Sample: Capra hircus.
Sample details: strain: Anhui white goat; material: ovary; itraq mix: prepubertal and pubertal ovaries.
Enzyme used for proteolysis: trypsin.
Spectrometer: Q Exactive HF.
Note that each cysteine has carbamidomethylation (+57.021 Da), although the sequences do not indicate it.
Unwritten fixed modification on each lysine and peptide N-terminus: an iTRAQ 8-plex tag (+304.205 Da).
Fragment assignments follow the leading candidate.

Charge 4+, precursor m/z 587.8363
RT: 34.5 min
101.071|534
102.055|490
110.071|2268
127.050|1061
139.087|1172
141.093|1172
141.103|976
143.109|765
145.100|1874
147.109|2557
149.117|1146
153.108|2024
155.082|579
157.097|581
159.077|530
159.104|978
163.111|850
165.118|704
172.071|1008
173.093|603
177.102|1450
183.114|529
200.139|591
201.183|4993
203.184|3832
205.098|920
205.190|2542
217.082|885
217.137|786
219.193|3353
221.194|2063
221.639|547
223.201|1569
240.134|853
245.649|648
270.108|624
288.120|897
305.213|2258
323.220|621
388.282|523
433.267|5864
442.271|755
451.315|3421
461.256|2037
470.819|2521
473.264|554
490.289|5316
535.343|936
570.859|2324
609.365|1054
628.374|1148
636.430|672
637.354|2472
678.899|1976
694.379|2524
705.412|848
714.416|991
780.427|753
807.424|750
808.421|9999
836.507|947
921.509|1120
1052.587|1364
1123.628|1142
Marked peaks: 451.315 y(1); 470.819 y(3)++; 535.343 y(4)++; 570.859 y(5)++; 628.374 y(6)++; 678.899 y(7)++; 714.416 y(8)++; 433.267 b(1); 490.289 b(2); 637.354 b(3); 694.379 b(4); 808.421 b(5); 921.509 b(6); 705.412 y(8)-H2O++; 473.264 b(2)-NH3; 609.365 a(3); 780.427 a(5); 155.082 internal-AT-H2O; 172.071 internal-GN; 173.093 internal-AT; 177.102 internal-GF-CO; 205.098 internal-GF; 217.082 internal-TN[Deamidated]; 101.071 immonium Q; 102.055 immonium E; 305.213 cleaved tag
Putative peptide: QGFGNIATN[Deamidated]AEGKK
Posterior probability: 99%
Theoretical neutral mass: 2347.3264 Da | Error: -4.4 ppm | Bond coverage: 12 of 13 | From protein: Fibrinogen beta chain (FGB, A0A452ENA3) | Location: 304-317 | Organism: Capra hircus